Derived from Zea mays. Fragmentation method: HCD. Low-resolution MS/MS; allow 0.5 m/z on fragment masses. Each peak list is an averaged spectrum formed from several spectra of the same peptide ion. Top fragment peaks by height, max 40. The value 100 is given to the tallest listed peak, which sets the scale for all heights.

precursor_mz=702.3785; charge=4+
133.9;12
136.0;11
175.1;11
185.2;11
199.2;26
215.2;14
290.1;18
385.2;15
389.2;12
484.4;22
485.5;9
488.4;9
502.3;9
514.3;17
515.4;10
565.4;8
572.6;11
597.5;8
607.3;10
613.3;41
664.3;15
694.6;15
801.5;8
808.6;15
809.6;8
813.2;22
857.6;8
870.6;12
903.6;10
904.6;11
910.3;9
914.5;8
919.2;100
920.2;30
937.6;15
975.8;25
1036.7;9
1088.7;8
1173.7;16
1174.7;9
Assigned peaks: 175.1 y1 | 484.4 y4 | 597.5 y5 | 694.6 y6 | 808.6 y7 | 937.6 y8 | 1036.7 y9 | 1173.7 y10 | 813.2 y15(2+) | 870.6 y16(2+) | 919.2 y17(2+) | 975.8 y18(2+) | 1088.7 y20(2+) | 857.6 b7 | 385.2 b3-H2O | 514.3 b4-H2O | 215.2 a2 | 613.3 b5-H2O or y17(3+) | 485.5 y4 M+1 | 809.6 y7 M+1 | 1174.7 y10 M+1
Best match: ELC[+57.0215]EVLIIPDSGHAVHVENPLPLVR - 99%
Modifications: carbamidomethylation on C3 | Formula: C125H204N34O37S | Share of listed intensity explained: 63%